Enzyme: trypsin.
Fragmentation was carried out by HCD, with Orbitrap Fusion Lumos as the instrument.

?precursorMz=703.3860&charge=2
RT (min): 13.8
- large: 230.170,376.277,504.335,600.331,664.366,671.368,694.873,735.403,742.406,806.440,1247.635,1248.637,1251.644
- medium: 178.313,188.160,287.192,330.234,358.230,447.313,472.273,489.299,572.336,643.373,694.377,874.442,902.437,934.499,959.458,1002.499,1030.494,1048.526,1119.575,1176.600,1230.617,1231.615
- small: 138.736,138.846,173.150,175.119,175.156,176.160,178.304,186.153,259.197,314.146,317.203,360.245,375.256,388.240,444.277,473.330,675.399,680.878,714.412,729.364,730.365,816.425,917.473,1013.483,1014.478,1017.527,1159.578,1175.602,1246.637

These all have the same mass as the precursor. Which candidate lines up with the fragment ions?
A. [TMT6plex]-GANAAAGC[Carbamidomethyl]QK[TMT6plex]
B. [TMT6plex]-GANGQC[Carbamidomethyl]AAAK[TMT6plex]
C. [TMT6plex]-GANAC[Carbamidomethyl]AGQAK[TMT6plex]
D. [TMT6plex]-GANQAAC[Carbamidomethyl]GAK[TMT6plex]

D, which is [TMT6plex]-GANQAAC[Carbamidomethyl]GAK[TMT6plex].

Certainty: confident
Matched peaks: 230.170 intact tag, 259.197 a1, 287.192 b1, 314.146 int(ANQ), 330.234 a2, 358.230 b2, 376.277 y1, 444.277 a3, 447.313 y2, 472.273 b3, 504.335 y3, 572.336 a4, 600.331 b4, 643.373 a5, 664.366 y4, 671.368 b5, 694.377 prec-H2O^2+, 694.873 prec-NH3^2+, 714.412 a6, 735.403 y5, 742.406 b6, 806.440 y6, 874.442 a7, 902.437 b7, 917.473 y7-NH3, 934.499 y7, 959.458 b8, 1002.499 a9, 1030.494 b9, 1119.575 y9